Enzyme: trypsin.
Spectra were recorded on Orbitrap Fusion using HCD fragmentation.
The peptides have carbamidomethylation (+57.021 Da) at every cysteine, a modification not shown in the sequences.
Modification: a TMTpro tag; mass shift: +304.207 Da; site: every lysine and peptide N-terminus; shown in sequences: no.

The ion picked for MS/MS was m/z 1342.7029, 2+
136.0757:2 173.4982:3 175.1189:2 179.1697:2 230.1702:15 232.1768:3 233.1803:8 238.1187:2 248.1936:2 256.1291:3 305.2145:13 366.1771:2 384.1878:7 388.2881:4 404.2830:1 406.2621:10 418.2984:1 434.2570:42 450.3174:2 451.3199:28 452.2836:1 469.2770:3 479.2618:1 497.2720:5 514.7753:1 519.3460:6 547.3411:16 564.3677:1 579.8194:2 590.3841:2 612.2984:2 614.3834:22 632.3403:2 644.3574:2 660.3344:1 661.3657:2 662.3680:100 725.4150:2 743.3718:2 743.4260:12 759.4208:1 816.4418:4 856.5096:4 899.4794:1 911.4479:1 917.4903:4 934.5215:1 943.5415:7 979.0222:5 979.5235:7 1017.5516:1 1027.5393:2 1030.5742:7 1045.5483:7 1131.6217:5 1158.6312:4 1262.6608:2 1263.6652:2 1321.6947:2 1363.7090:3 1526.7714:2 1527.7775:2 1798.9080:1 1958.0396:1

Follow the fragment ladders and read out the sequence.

Taking the precursor at m/z 1342.7029 with its charge of 2+, we get a neutral mass of 2683.391 Da.

Reading the y ions from the C-terminus, with water plus a proton (19.018) as the start:
y1 451.3199: +432.3021 = K(+304.21)
y2 614.3834: +163.0635 = Y
y3 743.4260: +129.0426 = E
y4 856.5096: +113.0836 = L/I
y5 943.5415: +87.0319 = S
y6 1030.5742: +87.0327 = S
y7 1131.6217: +101.0475 = T
y8 1262.6608: +131.0391 = M
y9 1363.7090: +101.0482 = T
y10 1526.7714: +163.0624 = Y
Last y -> MH+ (whole peptide): 1157.63 = a gap that this step does not resolve

Reading from the N-terminal end, the b series starts at a proton (1.007):
b1 434.2570: +433.2497 = E with the terminal +304.21
b2 547.3411: +113.0841 = L/I
b3 662.3680: +115.0269 = D
b4 759.4208: +97.0528 = P
b5 816.4418: +57.0210 = G
b6 917.4903: +101.0485 = T
b7 1045.5483: +128.0580 = Q
b8 1158.6312: +113.0829 = L/I
b9 1321.6947: +163.0635 = Y

The match is the peptide EIDPGTQLYTMTSSLEYK. Its calculated mass is 2683.391 Da. These steps cannot tell L from I.

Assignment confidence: 0.99
Marked peaks: y_1 +K = 451.3199; y_2 +Y = 614.3834; y_3 +E = 743.4260; y_4 +L = 856.5096; y_5 +S = 943.5415; y_6 +S = 1030.5742; y_7 +T = 1131.6217; y_8 +M = 1262.6608; y_9 +T = 1363.7090; y_10 +Y = 1526.7714; b_1 +E = 434.2570; b_2 +I = 547.3411; b_3 +D = 662.3680; b_4 +P = 759.4208; b_5 +G = 816.4418; b_6 +T = 917.4903; b_7 +Q = 1045.5483; b_8 +L = 1158.6312; b_9 +Y = 1321.6947; y_3-H2O = 725.4150; b_3-H2O = 644.3574; b_6-H2O = 899.4794; b_7-H2O = 1027.5393; a_1 = 406.2621; a_2 = 519.3460; a_7 = 1017.5516; internal PGT-H2O = 238.1187; internal PGT = 256.1291; internal PGTQ = 384.1878; internal PGTQL = 497.2720; internal PGTQLY = 660.3344; Imm-Y = 136.0757; intact tag = 305.2145; y_8 13C = 1263.6652; y_10 13C = 1527.7775